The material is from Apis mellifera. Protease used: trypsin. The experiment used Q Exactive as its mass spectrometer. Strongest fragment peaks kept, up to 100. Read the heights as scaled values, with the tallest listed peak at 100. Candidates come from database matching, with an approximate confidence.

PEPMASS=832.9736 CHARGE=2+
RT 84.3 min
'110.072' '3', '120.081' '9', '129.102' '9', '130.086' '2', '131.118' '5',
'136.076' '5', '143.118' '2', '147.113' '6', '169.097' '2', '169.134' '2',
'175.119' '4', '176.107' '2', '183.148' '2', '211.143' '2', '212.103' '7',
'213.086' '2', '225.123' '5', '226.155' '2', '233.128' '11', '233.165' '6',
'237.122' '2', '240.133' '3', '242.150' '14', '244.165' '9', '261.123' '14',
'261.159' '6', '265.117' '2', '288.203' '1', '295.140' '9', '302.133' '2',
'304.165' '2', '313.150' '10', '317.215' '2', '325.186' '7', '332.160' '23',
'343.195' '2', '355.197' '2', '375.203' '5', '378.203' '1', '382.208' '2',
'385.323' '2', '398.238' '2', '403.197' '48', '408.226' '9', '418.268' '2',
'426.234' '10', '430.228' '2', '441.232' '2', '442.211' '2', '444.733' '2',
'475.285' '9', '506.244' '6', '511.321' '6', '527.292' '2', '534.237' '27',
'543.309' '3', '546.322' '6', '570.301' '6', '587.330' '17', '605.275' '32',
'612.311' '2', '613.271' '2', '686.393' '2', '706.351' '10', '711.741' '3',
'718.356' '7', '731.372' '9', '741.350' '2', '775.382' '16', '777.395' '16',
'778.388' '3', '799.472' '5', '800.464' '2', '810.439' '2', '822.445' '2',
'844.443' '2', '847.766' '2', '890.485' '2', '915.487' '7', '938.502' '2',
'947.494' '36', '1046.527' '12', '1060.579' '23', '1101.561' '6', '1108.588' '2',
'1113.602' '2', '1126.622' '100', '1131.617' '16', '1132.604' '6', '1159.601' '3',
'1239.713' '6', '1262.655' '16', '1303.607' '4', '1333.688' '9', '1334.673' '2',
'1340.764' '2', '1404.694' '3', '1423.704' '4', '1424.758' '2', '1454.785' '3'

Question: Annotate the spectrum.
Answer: 175.119 y1+ | 587.330 y5+ | 686.393 y6+ | 799.472 y7+ | 1126.622 y10+ | 1239.713 y11+ | 1340.764 y12+ | 1454.785 y13+ | 211.143 b2+ | 325.186 b3+ | 426.234 b4+ | 570.301 y5-NH3+ | 408.226 b4-H2O+ | 183.148 a2+ | 398.238 a4+ | 295.140 internal-PNT-H2O | 313.150 internal-PNT | 441.232 internal-LPTE | 120.081 immonium F

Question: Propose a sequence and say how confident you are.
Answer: IPNTLPTELVPPAFR, 0.99
Probably co-isolated: IQTYIMALGMIGEPK, charge 2, m/z 832.94; its peaks: 147.113 y1+ | 242.150 b2+ | 244.165 y2+ | 343.195 b3+ | 430.228 y4+ | 543.309 y5+ | 731.372 y7+